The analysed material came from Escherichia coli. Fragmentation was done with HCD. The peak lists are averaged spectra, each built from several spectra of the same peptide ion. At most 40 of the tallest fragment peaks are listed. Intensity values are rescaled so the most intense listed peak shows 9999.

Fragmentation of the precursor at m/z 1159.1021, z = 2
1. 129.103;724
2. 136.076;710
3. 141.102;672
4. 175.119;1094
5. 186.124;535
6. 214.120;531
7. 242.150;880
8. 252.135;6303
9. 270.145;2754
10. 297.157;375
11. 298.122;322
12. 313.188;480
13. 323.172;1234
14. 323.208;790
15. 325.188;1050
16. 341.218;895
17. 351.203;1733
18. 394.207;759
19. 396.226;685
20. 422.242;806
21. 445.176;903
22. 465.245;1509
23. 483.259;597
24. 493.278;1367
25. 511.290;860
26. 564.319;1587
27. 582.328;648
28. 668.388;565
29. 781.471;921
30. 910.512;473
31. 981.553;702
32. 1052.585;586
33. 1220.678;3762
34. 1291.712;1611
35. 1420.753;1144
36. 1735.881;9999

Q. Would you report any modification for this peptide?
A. No reportable modification.

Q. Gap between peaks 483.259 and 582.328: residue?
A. Delta = 99.069; match: valine (V) (residue mass 99.068).

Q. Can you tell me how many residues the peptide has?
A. Number of residues: 24.

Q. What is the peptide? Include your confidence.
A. AAAPATVPSMEAPAAAEISGHIVR [very high, 99%]

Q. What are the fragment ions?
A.
y(1)	175.119
a(3)	186.124
b(3)	214.120
internal PAT-H2O	252.135
internal PAT	270.145
internal PSME	445.176
b(6)-H2O	465.245
b(6)	483.259
b(7)-H2O	564.319
b(7)	582.328
y(6)	668.388
y(7)	781.471
y(8)	910.512
y(9)	981.553
y(10)	1052.585
y(12)	1220.678
y(13)	1291.712
y(14)	1420.753
y(17)	1735.881